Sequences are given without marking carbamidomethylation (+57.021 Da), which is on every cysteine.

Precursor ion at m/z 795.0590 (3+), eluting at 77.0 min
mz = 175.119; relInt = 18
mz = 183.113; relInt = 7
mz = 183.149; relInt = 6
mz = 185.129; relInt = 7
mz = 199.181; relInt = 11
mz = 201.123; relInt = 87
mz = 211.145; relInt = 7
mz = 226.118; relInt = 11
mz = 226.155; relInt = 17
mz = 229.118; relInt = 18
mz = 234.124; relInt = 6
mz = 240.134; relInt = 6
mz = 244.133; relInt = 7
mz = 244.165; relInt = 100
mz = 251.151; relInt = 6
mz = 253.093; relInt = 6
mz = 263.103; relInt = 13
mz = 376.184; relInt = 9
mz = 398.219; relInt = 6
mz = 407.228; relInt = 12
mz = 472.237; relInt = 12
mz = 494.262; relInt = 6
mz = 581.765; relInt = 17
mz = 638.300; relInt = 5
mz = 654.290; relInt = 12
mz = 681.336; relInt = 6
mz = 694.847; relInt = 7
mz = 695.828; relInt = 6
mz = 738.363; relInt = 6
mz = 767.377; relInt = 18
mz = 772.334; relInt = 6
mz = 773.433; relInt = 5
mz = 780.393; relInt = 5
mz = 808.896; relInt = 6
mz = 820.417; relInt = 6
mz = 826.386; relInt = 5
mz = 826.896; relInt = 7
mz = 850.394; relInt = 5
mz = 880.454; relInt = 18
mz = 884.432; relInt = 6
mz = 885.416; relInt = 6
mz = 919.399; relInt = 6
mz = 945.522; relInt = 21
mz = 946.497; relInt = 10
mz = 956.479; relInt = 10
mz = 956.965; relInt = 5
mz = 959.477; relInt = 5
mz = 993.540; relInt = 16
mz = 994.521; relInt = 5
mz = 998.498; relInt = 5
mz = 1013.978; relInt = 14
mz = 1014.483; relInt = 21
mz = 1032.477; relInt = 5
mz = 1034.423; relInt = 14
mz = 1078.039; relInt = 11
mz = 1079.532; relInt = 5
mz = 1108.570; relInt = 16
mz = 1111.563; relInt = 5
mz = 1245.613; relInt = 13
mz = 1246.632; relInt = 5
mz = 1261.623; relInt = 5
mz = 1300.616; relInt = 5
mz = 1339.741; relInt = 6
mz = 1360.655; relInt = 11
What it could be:
1) DIKDFLYQDHDILLCSYPK (prob. 0.99)
Elemental formula: C109H163N25O33S
Precursor error: -0.6 ppm
Bonds covered: 14 of 18
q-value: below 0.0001
Protein's organism: Dreissena polymorpha
Observed mass: 2382.155 Da
Order not shown by the fragments: D1-I2, F5-L6, Y7-Q8, P18-K19
Interpreted peaks: y2 +PK = 244.165, y3 +Y = 407.228, y4 +S = 494.262, y5 +C = 654.290, y6 +L = 767.377, y7 +L = 880.454, y8 +I = 993.540, y9 +D = 1108.570, y10 +H = 1245.613, y11 +D = 1360.655, y13++ +YQ = 826.386, y15++ +FL = 956.479, y16++ +D = 1013.978, y17++ +K = 1078.039, b2 +DI = 229.118, b4 +KD = 472.237, b10++ = 638.300, b11++ +D = 695.828, b13++ +IL = 808.896, y2-H2O = 226.155, a2 = 201.123, internal DH = 253.093, internal DF = 263.103, internal DFL = 376.184, y16++ iso1 = 1014.483

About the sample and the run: Origin (species): Dreissena polymorpha. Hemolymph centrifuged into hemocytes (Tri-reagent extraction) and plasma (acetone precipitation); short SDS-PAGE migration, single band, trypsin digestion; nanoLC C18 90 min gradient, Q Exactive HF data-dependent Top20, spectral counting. The digesting enzyme was trypsin. Mass spectrometer: Q Exactive HF.